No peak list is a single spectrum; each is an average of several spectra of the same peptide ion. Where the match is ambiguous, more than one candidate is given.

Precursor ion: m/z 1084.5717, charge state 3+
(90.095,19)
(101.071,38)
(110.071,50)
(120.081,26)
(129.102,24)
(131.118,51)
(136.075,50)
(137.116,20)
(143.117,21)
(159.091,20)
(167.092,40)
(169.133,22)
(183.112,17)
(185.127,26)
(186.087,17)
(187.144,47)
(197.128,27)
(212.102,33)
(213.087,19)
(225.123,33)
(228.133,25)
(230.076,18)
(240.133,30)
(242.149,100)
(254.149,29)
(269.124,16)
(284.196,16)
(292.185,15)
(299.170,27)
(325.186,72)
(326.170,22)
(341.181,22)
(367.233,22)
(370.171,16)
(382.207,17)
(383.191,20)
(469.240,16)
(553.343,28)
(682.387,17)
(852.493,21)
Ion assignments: 242.149 is b2, 325.186 is b3-18, 110.071 is H immonium, 101.071 is Q immonium, 225.123 is b2-17, 326.170 is b3-17, 284.196 is internal-LGL
Candidate peptides:
  LQTLGLTQGTVVTISAEGEDEQKAVEHLVK[Carboxymethyl] (low)

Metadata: Organism: Escherichia coli. Dissociation method: HCD.